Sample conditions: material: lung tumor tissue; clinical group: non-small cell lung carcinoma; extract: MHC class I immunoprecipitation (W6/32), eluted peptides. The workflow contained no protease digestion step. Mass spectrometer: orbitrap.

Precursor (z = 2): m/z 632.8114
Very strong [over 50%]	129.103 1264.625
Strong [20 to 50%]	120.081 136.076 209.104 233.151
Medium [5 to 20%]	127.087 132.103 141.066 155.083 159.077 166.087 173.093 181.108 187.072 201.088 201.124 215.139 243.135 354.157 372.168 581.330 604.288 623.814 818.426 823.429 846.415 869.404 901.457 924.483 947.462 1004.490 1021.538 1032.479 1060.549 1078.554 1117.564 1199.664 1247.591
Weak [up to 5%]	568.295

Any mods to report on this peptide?
No, there is none to report.

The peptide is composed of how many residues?
Length: 12 residues.

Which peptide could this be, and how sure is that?
GEGPTNQKGYTL
Conf.: high, 99%

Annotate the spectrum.
y1 132.103 | imm(Y) 136.076 | a2 159.077 | b2 187.072 | y2-18 215.139 | y2 233.151 | y5 581.330 | precursor-18^2+ 623.814 | y7 823.429 | b9 869.404 | y8 924.483 | a10 1004.490 | y9 1021.538 | b10 1032.479 | y10-18 1060.549 | y10 1078.554 | precursor 1264.625

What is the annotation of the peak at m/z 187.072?
Ion b2 is the peak at m/z 187.072: the first 2 residues (GE), charge 1+.

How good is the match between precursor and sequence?
The computed m/z is 632.8120; the error is therefore -1.0 ppm.